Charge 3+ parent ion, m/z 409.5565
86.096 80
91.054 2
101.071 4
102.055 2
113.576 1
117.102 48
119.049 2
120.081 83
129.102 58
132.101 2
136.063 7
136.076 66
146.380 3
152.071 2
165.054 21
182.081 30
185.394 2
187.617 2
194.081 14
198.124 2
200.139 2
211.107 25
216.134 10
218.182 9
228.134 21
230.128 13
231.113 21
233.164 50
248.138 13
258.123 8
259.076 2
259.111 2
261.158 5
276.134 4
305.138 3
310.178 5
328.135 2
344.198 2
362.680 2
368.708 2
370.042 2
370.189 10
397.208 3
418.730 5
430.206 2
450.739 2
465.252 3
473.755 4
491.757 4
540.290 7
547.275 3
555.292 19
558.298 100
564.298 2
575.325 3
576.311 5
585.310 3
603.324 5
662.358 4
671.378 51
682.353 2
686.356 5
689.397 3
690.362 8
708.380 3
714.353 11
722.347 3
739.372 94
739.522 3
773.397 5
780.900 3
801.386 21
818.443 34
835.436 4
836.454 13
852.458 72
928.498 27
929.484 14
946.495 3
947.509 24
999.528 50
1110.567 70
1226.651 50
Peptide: VQFIGRESKY, confident
Calculated mass: 1225.6455 Da
Error: +1.7 ppm
Intensity explained: 57%
Bonds covered: 8 of 9
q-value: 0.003
Measured neutral mass: 1225.648 Da
Order not fixed by the main ion series: R6-E7
Annotated peaks:
* 182.08 = y1
* 310.18 = y2
* 397.21 = y3
* 682.35 = y5
* 739.37 = y6
* 370.19 = y6 2+
* 852.46 = y7
* 999.53 = y8
* 564.30 = y9 2+
* 228.13 = b2
* 722.35 = y6-NH3
* 835.44 = y7-NH3
* 491.76 = y8-NH3 2+
* 1110.57 = y9-NH3
* 555.29 = y9-H2O 2+
* 211.11 = b2-NH3
* 450.74 = b8-NH3 2+
* 200.14 = a2
* 1226.65 = prec
* 198.12 = int SK-H2O
* 216.13 = int SK
* 233.16 = int FI-CO
* 248.14 = int QF-CO
* 261.16 = int FI
* 276.13 = int QF
* 430.21 = int GRES
* 86.10 = imm L/I
* 101.07 = imm Q
* 102.06 = imm E
* 120.08 = imm F
* 136.08 = imm Y

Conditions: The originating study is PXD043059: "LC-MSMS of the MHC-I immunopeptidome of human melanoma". The biological material was derived from Homo sapiens. Conditions of this sample: extract: MHC class I immunoprecipitated peptides. Undigested sample; no protease applied. The peptides were measured on orbitrap.